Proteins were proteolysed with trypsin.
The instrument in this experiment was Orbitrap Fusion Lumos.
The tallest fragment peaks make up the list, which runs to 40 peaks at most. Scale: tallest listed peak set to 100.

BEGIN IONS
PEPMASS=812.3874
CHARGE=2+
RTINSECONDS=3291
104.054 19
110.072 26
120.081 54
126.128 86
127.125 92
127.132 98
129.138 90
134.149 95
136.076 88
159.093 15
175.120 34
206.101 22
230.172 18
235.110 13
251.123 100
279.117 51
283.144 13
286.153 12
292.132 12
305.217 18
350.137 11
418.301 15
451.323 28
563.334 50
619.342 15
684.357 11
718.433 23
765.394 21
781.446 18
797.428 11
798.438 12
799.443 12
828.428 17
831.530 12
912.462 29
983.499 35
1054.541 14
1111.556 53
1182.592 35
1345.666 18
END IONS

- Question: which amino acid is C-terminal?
  Residue: arginine (R).

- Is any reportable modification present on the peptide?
  None to report.

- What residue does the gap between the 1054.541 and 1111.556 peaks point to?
  The gap comes to 57.015. The residue that fits is glycine (G), residue mass 57.021.

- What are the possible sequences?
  {"MFYAGAAFSDFLQR": "very high, 99%"}

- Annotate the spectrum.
  imm(M)	104.054
imm(F)	120.081
imm(Y)	136.076
y1	175.120
int. YA	235.110
a2	251.123
b2	279.117
y2-NH3	286.153
int. YAG	292.132
int. FSD	350.137
y4	563.334
y6	765.394
y7	912.462
y8	983.499
y9	1054.541
y10	1111.556
y11	1182.592
y12	1345.666

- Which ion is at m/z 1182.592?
  Peak m/z 1182.592 -> y11: the last 11 residues (AGAAFSDFLQR), charge 1+.

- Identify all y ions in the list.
  y1, y4, y6, y7, y8, y9, y10, y11 and y12.